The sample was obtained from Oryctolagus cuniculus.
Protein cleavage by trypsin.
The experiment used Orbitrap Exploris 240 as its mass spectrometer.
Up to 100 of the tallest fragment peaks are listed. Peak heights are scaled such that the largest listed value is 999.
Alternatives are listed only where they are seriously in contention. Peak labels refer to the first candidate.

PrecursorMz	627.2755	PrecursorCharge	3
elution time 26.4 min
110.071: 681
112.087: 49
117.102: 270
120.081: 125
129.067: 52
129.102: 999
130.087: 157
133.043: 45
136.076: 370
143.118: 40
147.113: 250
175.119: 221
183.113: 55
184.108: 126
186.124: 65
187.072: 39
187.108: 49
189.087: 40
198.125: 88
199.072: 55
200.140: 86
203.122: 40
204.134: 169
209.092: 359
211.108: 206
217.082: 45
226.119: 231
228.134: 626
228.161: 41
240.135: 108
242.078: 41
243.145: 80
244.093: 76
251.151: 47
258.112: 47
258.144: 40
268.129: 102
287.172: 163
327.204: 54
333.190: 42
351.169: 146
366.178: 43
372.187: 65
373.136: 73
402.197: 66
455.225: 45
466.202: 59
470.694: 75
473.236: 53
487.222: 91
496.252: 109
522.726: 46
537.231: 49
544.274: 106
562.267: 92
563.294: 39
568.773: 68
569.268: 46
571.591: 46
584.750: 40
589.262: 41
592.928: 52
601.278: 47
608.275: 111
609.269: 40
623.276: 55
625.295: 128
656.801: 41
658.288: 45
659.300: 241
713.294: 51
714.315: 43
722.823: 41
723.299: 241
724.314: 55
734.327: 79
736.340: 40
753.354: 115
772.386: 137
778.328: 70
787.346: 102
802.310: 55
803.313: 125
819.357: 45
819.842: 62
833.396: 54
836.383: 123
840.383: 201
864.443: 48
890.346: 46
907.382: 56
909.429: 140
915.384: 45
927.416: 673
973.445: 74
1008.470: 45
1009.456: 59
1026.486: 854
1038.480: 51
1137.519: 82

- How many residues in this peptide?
  16 residues in total.

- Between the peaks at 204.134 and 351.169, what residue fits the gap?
  Observed difference: 147.035. Matching residue: methionine (M) with oxidation. Residue mass: 147.035.

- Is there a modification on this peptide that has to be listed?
  Yes; oxidation on M14.

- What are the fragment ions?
  y1 147.11 | y2 204.13 | y3 351.17 | y4 466.20 | y5 537.23 | y6 608.28 | y7 723.30 | y8 836.38 | y9 973.45 | y14 2+ 819.36 | y15 3+ 589.26 | b2 243.15 | b3 372.19 | b4 487.22 | b6 778.33 | b7 907.38 | b8 2+ 522.73 | y1-H2O 129.10 | y1-NH3 130.09 | y2-H2O 186.12 | y2-NH3 187.11 | y3-CH4SO 287.17 | y4-CH4SO 402.20 | y5-CH4SO 473.24 | y6-CH4SO 544.27 | y7-CH4SO 659.30 | y8-CH4SO 772.39 | y10-CH4SO 1038.48 | y14-CH4SO 2+ 787.35 | b2-NH3 226.12 | b7-NH3 890.35 | HLD internal 366.18 | EDQ internal 373.14 | Imm-H 110.07 | Imm-Y 136.08

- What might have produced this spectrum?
  * NKEDQYEHLDAADM(ox)GK (confidence 0.99)
Probable second peptide in the scan: VQVSSQEYSAR [z=2] - y1 175.12 | b2 228.13 | b3 327.20 | y3 333.19 | y4 496.25 | y5 625.30 | y6 753.35 | y7 840.38 | y8 927.42 | b9 1008.47 | y9 1026.49